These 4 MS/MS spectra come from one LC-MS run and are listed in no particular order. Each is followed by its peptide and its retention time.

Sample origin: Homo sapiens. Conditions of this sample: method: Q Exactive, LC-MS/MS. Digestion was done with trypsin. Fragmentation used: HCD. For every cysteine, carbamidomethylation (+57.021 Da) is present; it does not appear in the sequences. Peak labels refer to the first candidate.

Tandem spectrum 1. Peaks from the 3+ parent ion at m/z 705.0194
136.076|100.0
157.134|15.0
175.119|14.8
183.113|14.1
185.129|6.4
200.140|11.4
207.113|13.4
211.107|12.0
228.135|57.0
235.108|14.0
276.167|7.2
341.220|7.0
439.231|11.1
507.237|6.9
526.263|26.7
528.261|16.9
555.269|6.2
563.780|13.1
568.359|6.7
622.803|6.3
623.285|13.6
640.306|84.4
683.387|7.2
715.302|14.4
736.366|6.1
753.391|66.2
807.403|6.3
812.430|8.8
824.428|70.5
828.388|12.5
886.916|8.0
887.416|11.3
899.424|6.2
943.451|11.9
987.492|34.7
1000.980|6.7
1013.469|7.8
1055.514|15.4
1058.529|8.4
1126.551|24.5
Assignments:
y1	175.119
y2	276.167
y3	439.231
y4	526.263
y5	640.306
y6	753.391
y7	824.428
y8	987.492
y9	1058.529
y15²⁺	886.916
y16²⁺	943.451
b2	228.135
b3	341.220
b5	568.359
b6	683.387
b7	812.430
b9	1055.514
b9²⁺	528.261
b10	1126.551
b10²⁺	563.780
y5-NH3	623.285
y6-NH3	736.366
y7-NH3	807.403
b2-NH3	211.107
b10-NH3²⁺	555.269
a2	200.140
int IA-CO	157.134
int IA	185.129
int AY-CO	207.113
int AY	235.108
immonium Y	136.076
y15²⁺ iso1	887.416
Shortlist:
1. LNIARN(+0.98)EQDAYAINSYTR | 0.99
RT: 103.4 min

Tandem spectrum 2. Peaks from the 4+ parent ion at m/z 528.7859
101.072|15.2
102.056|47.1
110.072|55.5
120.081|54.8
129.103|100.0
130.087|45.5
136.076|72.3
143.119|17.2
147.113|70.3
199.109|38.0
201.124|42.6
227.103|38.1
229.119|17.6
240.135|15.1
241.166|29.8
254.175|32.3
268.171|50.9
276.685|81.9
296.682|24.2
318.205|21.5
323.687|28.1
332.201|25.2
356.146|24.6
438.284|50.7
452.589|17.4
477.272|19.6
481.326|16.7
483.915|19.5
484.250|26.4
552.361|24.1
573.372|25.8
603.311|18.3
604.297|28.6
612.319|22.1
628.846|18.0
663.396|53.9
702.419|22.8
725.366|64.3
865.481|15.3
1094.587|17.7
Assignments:
y1	147.113
y5	573.372
y6	702.419
y7	865.481
y10	1094.587
y11²⁺	612.319
y13²⁺	725.366
y13³⁺	483.915
b4	438.284
b5²⁺	268.171
b6	663.396
b6²⁺	332.201
y1-H2O	129.103
y1-NH3	130.087
y11-H2O²⁺	603.311
b6-NH3²⁺	323.687
int PE-CO	199.109
int PE	227.103
int PEE	356.146
immonium Q	101.072
immonium E	102.056
immonium Y	136.076
y13³⁺ iso1	484.250
Shortlist:
1. APRLPQPEEGATYEGIQKK | 0.90
2. APRIPQPEEGATYEGIQKK | 0.10
The sequence fits with Ile and with Leu.
RT: 75.9 min

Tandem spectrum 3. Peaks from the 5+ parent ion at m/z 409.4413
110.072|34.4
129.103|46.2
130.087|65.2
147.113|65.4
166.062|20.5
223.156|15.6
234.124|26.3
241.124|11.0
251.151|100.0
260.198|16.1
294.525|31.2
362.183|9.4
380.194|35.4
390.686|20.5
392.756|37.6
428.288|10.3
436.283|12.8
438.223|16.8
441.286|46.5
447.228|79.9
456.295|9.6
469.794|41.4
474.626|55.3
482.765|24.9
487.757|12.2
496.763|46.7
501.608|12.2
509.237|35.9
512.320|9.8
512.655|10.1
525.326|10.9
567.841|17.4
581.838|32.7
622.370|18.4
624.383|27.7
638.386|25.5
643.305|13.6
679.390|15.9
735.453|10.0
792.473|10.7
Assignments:
y1	147.113
y2	260.198
y4	428.288
y7²⁺	392.756
y8²⁺	441.286
y8³⁺	294.525
y9²⁺	469.794
y12³⁺	436.283
y13³⁺	474.626
y14³⁺	512.320
b2	251.151
b3	380.194
b4	509.237
b7²⁺	447.228
b8²⁺	496.763
b13³⁺	501.608
y1-H2O	129.103
y1-NH3	130.087
b3-H2O	362.183
b7-H2O²⁺	438.223
b8-H2O²⁺	487.757
a2	223.156
int PSRIPA	622.370
immonium H	110.072
y14³⁺ iso1	512.655
Shortlist:
1. LHEEIDRVIGPSRIPAIK | 0.99
RT: 104.6 min

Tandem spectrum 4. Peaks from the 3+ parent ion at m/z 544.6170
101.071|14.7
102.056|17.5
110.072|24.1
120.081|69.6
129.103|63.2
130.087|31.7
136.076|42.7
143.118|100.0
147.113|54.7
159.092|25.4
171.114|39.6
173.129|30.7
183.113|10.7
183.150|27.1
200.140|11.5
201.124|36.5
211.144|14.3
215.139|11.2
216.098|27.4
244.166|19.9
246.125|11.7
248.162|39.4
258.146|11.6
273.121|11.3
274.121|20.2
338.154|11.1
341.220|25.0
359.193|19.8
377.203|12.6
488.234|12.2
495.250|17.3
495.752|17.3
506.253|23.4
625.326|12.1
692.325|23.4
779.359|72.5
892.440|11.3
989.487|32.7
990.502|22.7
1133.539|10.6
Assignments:
y1	147.113
y2	248.162
y3	377.203
y4	506.253
y5	692.325
y6	779.359
y7	892.440
y8	989.487
y8²⁺	495.250
y10	1133.539
b2	171.114
y1-H2O	129.103
y1-NH3	130.087
y3-H2O	359.193
y4-H2O	488.234
y5-NH3²⁺	338.154
b7-H2O	625.326
a2	143.118
int LS-CO	173.129
int LS-H2O	183.113
int PL-CO	183.150
int LS	201.124
int PL	211.144
int SQ	216.098
int SW-CO	246.125
int SQG	273.121
int SW	274.121
immonium Q	101.071
immonium E	102.056
immonium W	159.092
y8²⁺ iso1	495.752
Shortlist:
1. GLLSQGSPLSWEETK | 0.99
RT: 143.6 min